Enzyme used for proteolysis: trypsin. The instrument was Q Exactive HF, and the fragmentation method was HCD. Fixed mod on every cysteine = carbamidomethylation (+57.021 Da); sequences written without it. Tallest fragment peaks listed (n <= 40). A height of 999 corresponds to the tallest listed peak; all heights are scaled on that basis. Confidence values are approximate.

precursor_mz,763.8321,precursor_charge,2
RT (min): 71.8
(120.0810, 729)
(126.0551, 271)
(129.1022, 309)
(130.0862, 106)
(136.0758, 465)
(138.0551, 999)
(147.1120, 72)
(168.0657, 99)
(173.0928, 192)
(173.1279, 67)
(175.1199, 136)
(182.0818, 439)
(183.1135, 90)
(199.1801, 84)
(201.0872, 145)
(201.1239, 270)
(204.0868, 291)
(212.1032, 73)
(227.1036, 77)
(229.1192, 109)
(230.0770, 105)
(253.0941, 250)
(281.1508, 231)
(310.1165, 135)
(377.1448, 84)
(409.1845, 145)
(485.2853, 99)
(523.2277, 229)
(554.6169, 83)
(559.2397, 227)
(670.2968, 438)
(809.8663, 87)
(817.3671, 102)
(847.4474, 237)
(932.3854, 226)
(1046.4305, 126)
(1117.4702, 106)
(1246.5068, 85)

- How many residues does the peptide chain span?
  A total of 13 residues.

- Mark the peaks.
  120.0810 [imm. F], 136.0758 [imm. Y], 173.0928 [internal AE-CO], 182.0818 [y_1], 201.0872 [internal AE], 201.1239 [internal EV-CO], 229.1192 [internal EV], 230.0770 [internal DN], 253.0941 [b_2], 281.1508 [y_2], 310.1165 [b_3], 377.1448 [internal FDN], 409.1845 [b_4], 523.2277 [b_5], 559.2397 [b_10++], 670.2968 [b_6], 817.3671 [b_7], 932.3854 [b_8], 1046.4305 [b_9], 1117.4702 [b_10], 1246.5068 [b_11]

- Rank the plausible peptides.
  DHGVNFFDNAEVY [almost certain, 99%]

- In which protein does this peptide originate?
  Probable voltage-gated potassium channel subunit beta (KAB1, O23016), residues 42 to 54.

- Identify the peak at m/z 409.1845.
  You are looking at b_4 at m/z 409.1845, which corresponds to the first 4 residues (DHGV), charge 1+.